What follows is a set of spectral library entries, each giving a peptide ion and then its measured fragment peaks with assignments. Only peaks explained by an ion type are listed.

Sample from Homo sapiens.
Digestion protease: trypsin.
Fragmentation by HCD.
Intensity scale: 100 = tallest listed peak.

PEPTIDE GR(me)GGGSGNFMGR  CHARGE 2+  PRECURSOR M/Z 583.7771
104.053 33 imm M
112.087 19 imm R-NH3
120.081 46 imm F
158.092 26 y1-NH3
175.119 53 y1
211.119 30 b2-NH3
215.114 26 y2-NH3
228.146 14 b2
232.141 14 y2
346.154 15 y3-NH3
363.181 12 y3
402.691 10 b9++
510.248 10 y4
546.754 31 y11-NH3++
574.772 20 prec-H2O++
575.268 56 prec-NH3++
657.304 44 b8
681.313 14 y6
776.377 22 a9
804.373 45 b9
882.386 21 y9
907.416 12 a10
935.412 19 b10
939.409 100 y10
992.435 21 b11
Confidence in the match: 99%

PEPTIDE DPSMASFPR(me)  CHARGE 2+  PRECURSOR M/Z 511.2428
120.081 17 imm F
185.093 51 a2
189.134 8 y1
195.077 9 b2-H2O
213.088 28 b2
282.109 39 b3-H2O
286.187 13 y2
300.119 43 b3
413.151 8 b4-H2O
433.256 13 y3
453.731 8 y8++
520.288 52 y4
591.326 100 y5
722.367 42 y6
809.397 47 y7
Confidence in the match: 99%

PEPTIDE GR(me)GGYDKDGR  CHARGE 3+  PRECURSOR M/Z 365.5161
84.081 48 imm K-NH3
88.040 13 imm D
112.087 5 imm R-NH3
136.076 35 imm Y
158.093 6 y1-NH3
175.119 11 y1
211.119 5 b2-NH3
229.622 21 y4-NH3++
232.141 81 y2
238.135 17 y4++
295.649 8 y5++
314.195 6 a4
330.140 6 y3-NH3
342.189 23 b4
347.167 100 y3
359.512 27 prec-H2O+++
423.198 6 b8-H2O++
432.204 7 b8++
475.263 21 y4
477.257 30 a5
505.252 33 b5
590.290 12 y5
620.279 59 b6
Confidence in the match: 99%

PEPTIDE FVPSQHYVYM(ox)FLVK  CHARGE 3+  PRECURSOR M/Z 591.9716
129.102 8 y1-H2O
130.086 7 y1-NH3
136.076 15 imm Y
147.113 12 y1
219.149 100 a2
246.181 12 y2
247.144 18 b2
295.140 10 int. PSQ-H2O
313.151 8 int. PSQ
450.209 19 int. PSQH
509.926 14 y12+++
510.260 20 y12+++ isotope
571.259 7 int. YM(ox)FL
608.314 6 y9++
613.271 15 int. PSQHY
663.835 6 y10-NH3++
712.341 16 int. PSQHYV
715.860 12 y11++
732.387 26 y12-CH4SO++
732.888 30 y12-CH4SO++ isotope
752.436 10 y6-CH4SO
764.386 47 y12++
764.887 58 y12++ isotope
816.431 18 y6
851.501 10 y7-CH4SO
915.500 16 y7
1014.564 12 y8-CH4SO
1078.564 14 y8
1215.625 9 y9
Confidence in the match: 99%